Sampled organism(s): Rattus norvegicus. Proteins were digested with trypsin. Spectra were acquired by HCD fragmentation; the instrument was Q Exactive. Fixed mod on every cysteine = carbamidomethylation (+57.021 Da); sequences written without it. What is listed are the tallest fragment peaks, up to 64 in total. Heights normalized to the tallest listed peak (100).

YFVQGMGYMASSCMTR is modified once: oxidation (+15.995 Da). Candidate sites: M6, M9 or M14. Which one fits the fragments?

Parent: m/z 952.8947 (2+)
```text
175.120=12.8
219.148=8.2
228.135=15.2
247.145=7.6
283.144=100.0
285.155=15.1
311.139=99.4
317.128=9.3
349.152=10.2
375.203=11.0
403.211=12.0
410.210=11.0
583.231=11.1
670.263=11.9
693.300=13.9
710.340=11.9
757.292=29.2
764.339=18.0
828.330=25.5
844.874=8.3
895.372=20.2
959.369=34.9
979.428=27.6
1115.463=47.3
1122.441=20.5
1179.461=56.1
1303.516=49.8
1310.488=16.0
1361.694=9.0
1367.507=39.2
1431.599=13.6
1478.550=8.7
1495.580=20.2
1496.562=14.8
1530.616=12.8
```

Localized to M14: YFVQGMGYMASSCM(+15.99)TR. Fits M14, not M9: y5 at 670.263, y6 at 757.292 and y7 at 828.330. The ion evidence from y6 at 757.292, y8 at 959.369 and y10 at 1179.461 matches a modified M14 and not a modification on M6.

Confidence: almost certain
Ions assigned: y1 (175.120), int FV-CO (219.148), int VQ (228.135), int FV (247.145), a2 (283.144), int VQG (285.155), b2 (311.139), int QGM (317.128), int FVQ (375.203), b3 (410.210), y4 (583.231), y5 (670.263), y6-CH4SO (693.300), y6 (757.292), y7-CH4SO (764.339), y7 (828.330), y8-CH4SO (895.372), y8 (959.369), y10-CH4SO (1115.463), y9 (1122.441), y10 (1179.461), y12-CH4SO (1303.516), y11 (1310.488), y12 (1367.507), y13-NH3 (1478.550), y13 (1495.580)